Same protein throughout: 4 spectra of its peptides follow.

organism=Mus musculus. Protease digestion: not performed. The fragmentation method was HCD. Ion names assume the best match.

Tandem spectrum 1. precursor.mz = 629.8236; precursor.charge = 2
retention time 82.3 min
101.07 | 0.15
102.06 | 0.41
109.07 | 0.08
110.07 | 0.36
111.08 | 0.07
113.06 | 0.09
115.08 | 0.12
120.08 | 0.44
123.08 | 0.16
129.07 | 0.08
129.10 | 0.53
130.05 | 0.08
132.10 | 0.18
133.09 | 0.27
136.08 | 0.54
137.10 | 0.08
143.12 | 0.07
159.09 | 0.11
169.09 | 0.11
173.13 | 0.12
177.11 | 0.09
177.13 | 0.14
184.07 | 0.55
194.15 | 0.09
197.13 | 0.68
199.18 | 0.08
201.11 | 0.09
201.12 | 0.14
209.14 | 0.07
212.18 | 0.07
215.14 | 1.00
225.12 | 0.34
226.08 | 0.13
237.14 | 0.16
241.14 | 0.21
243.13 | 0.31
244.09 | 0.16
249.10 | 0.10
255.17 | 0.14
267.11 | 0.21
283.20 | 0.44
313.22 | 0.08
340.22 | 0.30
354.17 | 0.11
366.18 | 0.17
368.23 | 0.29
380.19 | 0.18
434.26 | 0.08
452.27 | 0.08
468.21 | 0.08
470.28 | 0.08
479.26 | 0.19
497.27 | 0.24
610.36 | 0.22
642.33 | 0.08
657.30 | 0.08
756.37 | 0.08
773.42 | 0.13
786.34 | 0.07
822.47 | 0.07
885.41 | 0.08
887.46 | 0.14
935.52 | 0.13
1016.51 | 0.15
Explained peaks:
y1+ 132.10
y3+ 368.23
y4+ 497.27
y5+ 610.36
y6+ 773.42
y7+ 887.46
y8+ 1016.51
b2+ 243.13
y4-H2O+ 479.26
b2-H2O+ 225.12
b3-H2O+ 354.17
b4-H2O+ 468.21
a1+ 102.06
a2+ 215.14
internal-EHV 366.18
internal-IEH 380.19
imm H 110.07
imm Y 136.08
Best hit: ELENYIEHVL [99%]

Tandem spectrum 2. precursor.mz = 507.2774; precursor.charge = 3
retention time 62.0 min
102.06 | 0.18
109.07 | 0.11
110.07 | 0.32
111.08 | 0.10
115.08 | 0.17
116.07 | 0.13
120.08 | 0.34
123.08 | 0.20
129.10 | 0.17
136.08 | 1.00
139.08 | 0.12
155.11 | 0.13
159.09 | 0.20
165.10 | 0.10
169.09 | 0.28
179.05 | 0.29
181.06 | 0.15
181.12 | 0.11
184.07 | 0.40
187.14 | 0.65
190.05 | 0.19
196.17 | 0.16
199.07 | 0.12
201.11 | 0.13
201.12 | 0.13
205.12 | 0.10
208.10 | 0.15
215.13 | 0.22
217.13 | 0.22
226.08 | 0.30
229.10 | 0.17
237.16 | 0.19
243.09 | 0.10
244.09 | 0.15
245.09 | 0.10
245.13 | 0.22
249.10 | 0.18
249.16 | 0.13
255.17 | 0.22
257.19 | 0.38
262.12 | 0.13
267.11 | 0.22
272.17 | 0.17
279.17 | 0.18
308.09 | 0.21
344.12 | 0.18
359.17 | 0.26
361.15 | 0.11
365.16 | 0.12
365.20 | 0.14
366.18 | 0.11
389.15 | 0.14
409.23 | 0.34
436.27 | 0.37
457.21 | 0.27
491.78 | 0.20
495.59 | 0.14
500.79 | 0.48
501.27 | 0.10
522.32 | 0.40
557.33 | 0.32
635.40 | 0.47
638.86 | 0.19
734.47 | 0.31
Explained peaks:
y1+ 116.07
y2+ 272.17
y3+ 409.23
y3++ 205.12
y4+ 522.32
y5+ 635.40
y6+ 734.47
y7++ 436.27
y8++ 500.79
y9++ 557.33
y10++ 638.86
b2+ 244.09
y8-H2O++ 491.78
b2-H2O+ 226.08
b3-H2O+ 389.15
a1+ 102.06
precursor-H2O+++ 501.27
internal-EHV 366.18
imm H 110.07
imm Y 136.08
Best hit: ENYIEHVLLHRP [99%]

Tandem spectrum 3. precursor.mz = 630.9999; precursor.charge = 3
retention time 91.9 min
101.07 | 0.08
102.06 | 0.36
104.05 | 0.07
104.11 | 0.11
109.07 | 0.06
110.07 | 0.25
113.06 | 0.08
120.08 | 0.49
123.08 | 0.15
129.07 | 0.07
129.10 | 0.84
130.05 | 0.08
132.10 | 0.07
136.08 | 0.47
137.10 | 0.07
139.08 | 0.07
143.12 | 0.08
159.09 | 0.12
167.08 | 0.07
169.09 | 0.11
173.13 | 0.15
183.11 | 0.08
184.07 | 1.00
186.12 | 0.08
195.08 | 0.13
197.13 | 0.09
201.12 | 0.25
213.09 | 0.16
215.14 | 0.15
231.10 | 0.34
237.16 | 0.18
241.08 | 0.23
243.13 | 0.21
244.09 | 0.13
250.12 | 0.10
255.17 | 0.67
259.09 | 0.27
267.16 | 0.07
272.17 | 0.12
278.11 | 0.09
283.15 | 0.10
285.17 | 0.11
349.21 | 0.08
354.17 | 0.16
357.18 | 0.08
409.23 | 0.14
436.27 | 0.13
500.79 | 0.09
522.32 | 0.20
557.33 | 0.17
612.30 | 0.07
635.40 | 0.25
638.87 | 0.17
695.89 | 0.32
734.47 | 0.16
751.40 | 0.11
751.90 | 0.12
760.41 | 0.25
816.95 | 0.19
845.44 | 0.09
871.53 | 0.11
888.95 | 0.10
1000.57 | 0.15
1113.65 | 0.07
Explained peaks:
y2+ 272.17
y3+ 409.23
y4+ 522.32
y5+ 635.40
y6+ 734.47
y7+ 871.53
y7++ 436.27
y8+ 1000.57
y8++ 500.79
y9+ 1113.65
y9++ 557.33
y10++ 638.87
y11++ 695.89
y12++ 760.41
y13++ 816.95
b2+ 259.09
y12-H2O++ 751.40
y12-NH3++ 751.90
b2-H2O+ 241.08
b3-H2O+ 354.17
a1+ 102.06
a2+ 231.10
internal-EL-CO 215.14
internal-EL 243.13
internal-EN 244.09
internal-NY-CO 250.12
internal-NY 278.11
internal-LEN 357.18
imm H 110.07
imm Y 136.08
Best hit: EELENYIEHVLLHRP [99%]

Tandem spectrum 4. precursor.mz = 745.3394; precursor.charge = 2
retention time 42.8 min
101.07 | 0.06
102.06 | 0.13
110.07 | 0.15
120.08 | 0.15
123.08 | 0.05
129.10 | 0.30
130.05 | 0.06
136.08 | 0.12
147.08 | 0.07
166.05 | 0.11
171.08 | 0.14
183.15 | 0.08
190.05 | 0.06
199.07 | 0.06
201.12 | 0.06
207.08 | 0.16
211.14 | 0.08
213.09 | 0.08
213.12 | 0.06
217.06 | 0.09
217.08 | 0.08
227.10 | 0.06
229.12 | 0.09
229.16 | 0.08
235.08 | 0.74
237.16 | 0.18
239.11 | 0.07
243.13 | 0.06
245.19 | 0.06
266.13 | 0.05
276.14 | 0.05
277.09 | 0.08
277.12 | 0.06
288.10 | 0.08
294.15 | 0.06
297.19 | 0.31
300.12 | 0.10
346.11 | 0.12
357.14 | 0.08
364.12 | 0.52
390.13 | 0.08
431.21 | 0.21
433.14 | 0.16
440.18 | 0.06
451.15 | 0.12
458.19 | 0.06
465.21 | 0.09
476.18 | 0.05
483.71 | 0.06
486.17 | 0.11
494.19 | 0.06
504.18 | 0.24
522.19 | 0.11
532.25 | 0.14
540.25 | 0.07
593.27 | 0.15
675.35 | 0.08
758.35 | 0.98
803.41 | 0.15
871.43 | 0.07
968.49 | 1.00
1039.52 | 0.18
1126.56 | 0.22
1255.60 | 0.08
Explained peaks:
y2+ 294.15
y3+ 431.21
y4+ 532.25
y6+ 758.35
y7+ 871.43
y8+ 968.49
y9+ 1039.52
y10+ 1126.56
y11+ 1255.60
b2+ 235.08
b3+ 364.12
b4+ 451.15
b5+ 522.19
y2-H2O+ 276.14
y2-NH3+ 277.12
b2-CH4SO+ 171.08
b2-H2O+ 217.06
b3-CH4SO+ 300.12
b3-H2O+ 346.11
b4-H2O+ 433.14
b5-CH4SO+ 458.19
b5-H2O+ 504.18
a2+ 207.08
a5+ 494.19
internal-PL-CO 183.15
internal-SE-H2O 199.07
internal-PL 211.14
internal-SE 217.08
internal-PE 227.10
internal-TH 239.11
internal-HQ 266.13
internal-PETH 465.21
internal-PETHQ 593.27
internal-PLPETH 675.35
imm Q 101.07
imm E 102.06
imm H 110.07
imm F 120.08
Best hit: M(ox)SESAPLPETHQF [99%]

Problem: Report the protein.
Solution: Neurosecretory protein VGF (Vgf, Q0VGU4).

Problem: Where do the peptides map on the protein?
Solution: MSESAPLPETHQF (238-250), EELENYIEHVLLHRP (603-617), ELENYIEHVL (604-613), ENYIEHVLLHRP (606-617).

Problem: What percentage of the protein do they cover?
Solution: Coverage 5% (28/617 residues).